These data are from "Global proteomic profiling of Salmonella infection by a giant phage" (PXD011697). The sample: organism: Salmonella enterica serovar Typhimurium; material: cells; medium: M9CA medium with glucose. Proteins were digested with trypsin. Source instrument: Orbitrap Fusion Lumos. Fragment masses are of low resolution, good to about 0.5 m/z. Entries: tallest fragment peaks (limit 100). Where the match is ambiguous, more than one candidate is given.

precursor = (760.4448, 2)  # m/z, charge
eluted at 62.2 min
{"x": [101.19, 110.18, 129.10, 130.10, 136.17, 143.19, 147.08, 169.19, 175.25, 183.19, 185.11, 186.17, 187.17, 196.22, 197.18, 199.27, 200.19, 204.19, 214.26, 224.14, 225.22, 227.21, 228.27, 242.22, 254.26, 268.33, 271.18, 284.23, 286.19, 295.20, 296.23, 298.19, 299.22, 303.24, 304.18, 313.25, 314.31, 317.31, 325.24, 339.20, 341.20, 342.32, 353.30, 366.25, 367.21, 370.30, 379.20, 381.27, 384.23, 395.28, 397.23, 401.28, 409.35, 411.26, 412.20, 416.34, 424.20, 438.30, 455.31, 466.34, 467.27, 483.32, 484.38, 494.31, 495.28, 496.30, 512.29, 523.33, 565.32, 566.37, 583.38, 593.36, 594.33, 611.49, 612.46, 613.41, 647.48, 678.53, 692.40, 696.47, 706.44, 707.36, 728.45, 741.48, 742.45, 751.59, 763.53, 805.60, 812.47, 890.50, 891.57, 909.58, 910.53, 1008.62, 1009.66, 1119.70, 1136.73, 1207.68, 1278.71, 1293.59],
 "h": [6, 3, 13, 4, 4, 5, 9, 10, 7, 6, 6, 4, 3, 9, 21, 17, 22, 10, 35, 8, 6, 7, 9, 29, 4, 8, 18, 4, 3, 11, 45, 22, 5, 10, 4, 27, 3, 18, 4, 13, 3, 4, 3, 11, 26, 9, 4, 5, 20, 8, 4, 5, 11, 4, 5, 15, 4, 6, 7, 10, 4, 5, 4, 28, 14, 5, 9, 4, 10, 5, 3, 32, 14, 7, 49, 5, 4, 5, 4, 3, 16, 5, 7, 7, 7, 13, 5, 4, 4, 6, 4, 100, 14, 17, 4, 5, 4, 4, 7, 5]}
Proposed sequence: QLAAQVPAEPVVLGK 99%
Matched intensity: 57%
Cleavages seen: 13 of 14
Precursor neutral mass: 1518.875 Da
Order not shown by the fragments: P10-V11
Assigned peaks: a1 101.19; y1-H2O 129.10; y1 147.08; y2 204.19; a2 214.26; b2-H2O 224.14; b2 242.22; b3-H2O 295.20; b3-NH3 296.23; b3 313.25; y3 317.31; b4-H2O 366.25; b4-NH3 367.21; b4 384.23; y4 416.34; y9++ 455.31; b5-H2O 494.31; b5 512.29; a6 583.38; b6-H2O 593.36; b6 611.49; y6 612.46; y6 isotope 613.41; y14++ 696.47; y7 741.48; precursor-H2O++ 751.59; y8 812.47; b9-H2O 890.50; y9 909.58; y9 isotope 910.53; y10 1008.62; y10 isotope 1009.66; y11-NH3 1119.70; y11 1136.73; y12 1207.68; y13 1278.71